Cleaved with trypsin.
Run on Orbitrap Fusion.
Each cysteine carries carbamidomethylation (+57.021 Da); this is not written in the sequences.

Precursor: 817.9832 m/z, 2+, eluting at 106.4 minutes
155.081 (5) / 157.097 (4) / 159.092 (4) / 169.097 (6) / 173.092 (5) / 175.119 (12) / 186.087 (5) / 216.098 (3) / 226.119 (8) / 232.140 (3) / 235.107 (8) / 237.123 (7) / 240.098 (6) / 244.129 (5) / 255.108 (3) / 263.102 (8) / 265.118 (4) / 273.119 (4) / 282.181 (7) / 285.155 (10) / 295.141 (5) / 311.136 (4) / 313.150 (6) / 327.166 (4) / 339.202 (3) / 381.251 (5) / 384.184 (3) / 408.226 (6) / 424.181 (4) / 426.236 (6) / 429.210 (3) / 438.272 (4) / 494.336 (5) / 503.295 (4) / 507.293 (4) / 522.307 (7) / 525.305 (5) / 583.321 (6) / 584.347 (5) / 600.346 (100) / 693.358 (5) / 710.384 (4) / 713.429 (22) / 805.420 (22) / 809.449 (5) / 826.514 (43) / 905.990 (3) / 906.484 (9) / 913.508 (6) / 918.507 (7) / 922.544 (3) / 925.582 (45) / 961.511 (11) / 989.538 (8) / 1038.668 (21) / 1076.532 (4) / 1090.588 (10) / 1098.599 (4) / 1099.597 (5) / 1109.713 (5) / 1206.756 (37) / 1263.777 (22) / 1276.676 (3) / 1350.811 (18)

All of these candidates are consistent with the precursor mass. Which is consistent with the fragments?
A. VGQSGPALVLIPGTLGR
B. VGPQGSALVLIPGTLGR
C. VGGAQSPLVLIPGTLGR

The peptide is VGQSGPALVLIPGTLGR (A). In terms of matched b and y ions, the counts are 18 for A, 13 for B and 14 for C.

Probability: 0.99
Peak labels: 175.119: y1, 232.140: y2, 503.295: y5, 600.346: y6, 713.429: y7, 826.514: y8, 925.582: y9, 1038.668: y10, 1109.713: y11, 1206.756: y12, 1263.777: y13, 1350.811: y14, 157.097: b2, 285.155: b3, 429.210: b5, 710.384: b8, 809.449: b9, 922.544: b10, 583.321: y6-NH3, 693.358: b8-NH3, 155.081: internal GP, 169.097: internal PA, 186.087: internal GQ, 216.098: internal QS, 226.119: internal GPA, 255.108: internal GQS-H2O, 273.119: internal GQS, 282.181: internal PAL, 313.150: internal SGPA, 339.202: internal GPAL, 381.251: internal PALV, 426.236: internal PGTLG, 494.336: internal PALVL